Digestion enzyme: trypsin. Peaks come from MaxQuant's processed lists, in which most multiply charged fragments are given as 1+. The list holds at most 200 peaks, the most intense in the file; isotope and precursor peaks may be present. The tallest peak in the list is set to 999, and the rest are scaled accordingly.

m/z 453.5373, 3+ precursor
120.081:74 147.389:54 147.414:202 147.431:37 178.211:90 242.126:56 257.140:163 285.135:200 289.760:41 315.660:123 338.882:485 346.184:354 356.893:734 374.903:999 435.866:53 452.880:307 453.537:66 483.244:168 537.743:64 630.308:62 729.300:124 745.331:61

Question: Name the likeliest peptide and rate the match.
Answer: HFSNQDFHGNR
Confidence in the match: 0.99

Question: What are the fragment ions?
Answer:
ion	m/z
y3	346.184
y4	483.244
y4^2	242.126
y5	630.308
y5^2	315.660
y6	745.331
y9^2	537.743
b2	285.135
b6	729.300
a2	257.140
parent^3	453.537
immonium F	120.081

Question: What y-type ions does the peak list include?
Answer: y3, y4, y5, y6 and y9.